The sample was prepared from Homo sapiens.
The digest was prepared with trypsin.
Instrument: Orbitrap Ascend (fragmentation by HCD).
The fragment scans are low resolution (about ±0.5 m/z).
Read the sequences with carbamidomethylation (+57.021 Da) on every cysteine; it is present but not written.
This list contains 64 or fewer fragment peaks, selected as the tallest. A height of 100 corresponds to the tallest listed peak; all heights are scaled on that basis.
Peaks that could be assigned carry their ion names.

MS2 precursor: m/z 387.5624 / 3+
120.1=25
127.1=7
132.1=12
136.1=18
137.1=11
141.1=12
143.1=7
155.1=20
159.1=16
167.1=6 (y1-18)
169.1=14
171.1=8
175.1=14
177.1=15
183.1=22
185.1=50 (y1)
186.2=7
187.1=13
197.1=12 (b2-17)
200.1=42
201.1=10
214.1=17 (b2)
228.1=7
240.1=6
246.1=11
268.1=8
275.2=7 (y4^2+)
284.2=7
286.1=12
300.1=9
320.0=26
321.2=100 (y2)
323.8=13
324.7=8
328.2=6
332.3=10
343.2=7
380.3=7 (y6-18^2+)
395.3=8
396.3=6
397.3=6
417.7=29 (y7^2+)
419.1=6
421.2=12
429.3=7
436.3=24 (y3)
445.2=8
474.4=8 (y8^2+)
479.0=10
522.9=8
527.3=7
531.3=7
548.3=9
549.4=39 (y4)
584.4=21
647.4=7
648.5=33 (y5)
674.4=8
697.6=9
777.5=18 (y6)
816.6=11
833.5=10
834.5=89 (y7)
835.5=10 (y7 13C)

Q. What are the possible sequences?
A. VNIGEVLDK[Label:13C(6)15N(2)]R[Label:13C(6)15N(4)] (confidence 99%)

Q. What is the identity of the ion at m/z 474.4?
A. m/z 474.4: y8^2+, the last 8 residues (IGEVLDKR), charge 2+.

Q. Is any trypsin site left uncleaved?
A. No, none.

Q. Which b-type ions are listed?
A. b2.